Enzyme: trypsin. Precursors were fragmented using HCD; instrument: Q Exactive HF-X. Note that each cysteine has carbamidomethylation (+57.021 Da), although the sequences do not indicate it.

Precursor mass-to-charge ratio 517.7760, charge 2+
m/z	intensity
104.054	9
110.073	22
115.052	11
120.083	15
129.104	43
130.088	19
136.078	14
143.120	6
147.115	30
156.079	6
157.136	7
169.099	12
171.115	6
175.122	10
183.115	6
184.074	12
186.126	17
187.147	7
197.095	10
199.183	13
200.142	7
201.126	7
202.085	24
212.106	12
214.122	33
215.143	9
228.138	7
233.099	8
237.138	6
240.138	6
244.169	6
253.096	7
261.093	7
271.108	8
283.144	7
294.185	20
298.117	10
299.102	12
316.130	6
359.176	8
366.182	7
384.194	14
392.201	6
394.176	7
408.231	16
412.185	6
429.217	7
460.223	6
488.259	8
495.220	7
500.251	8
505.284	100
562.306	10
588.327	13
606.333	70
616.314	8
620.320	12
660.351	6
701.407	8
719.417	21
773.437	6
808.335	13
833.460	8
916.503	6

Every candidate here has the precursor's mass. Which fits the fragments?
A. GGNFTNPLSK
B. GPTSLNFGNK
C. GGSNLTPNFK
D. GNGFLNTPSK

Option C: GGSNLTPNFK. The b and y ions that match come to 2 for A, 1 for B, 11 for C and 1 for D.

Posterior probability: 0.99
Marked peaks:
y1 147.12
y2 294.19
y3 408.23
y4 505.28
y5 606.33
y6 719.42
y7 833.46
b2 115.05
b3 202.09
b4 316.13
b5 429.22
y1-H2O 129.10
y1-NH3 130.09
y4-NH3 488.26
y5-H2O 588.33
y6-H2O 701.41
b3-H2O 184.07
b4-H2O 298.12
b4-NH3 299.10
b5-NH3 412.19
int. LT-CO 187.15
int. NL-CO 200.14
int. PN 212.11
int. LT 215.14
int. NL 228.14
int. PNF 359.18
int. TPNF 460.22
F immonium 120.08